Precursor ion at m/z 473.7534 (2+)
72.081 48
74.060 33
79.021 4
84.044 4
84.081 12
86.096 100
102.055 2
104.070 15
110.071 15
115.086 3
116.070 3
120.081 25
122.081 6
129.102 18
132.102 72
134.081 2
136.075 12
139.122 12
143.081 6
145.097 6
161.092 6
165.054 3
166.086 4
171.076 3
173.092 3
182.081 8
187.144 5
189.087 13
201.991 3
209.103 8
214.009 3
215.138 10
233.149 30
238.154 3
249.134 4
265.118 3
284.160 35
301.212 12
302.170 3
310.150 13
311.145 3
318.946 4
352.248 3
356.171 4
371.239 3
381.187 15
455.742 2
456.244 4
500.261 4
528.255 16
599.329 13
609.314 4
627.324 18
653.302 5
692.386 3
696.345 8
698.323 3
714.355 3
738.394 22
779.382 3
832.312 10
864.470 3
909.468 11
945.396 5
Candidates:
1. TAHAFVSTL [0.99]
Theoretical neutral mass: 945.4920 Da | Share of listed intensity explained: 64% | Protein: Fatty acid synthase (FASN, P49327) | Precursor neutral mass: 945.492 Da
Annotated peaks:
imm. V	72.081
a1	74.060
imm. L/I	86.096
imm. H	110.071
imm. F	120.081
y1	132.102
a2	145.097
int(ST-CO)	161.092
int(ST-H2O)	171.076
b2	173.092
int(ST)	189.087
int(AH)	209.103
y2-H2O	215.138
y2	233.149
y3-H2O	302.170
b3	310.150
int(HAF)	356.171
b4	381.187
a5	500.261
b5	528.255
a6	599.329
b6-H2O	609.314
b6	627.324
b7-H2O	696.345
b7	714.355

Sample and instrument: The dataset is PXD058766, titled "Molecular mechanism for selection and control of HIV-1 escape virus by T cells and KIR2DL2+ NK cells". Species listed for the study: Homo sapiens and Human immunodeficiency virus 1. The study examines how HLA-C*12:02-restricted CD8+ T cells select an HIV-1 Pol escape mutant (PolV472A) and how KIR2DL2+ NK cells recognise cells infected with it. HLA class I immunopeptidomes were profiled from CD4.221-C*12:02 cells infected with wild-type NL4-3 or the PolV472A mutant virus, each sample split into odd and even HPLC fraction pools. Recorded for this sample: strain: CD4.221-C*12:02; material: B lymphoblastoid cells; treatment: HIV-1 NL4-3 infection; genotype: virus wild type; time: 3 days post infection; extract: HLA class I peptides (W6/32 immunoprecipitation); fraction: odd fraction pool. The analysis was done without digesting the sample with a protease. The instrument used was Q Exactive HF.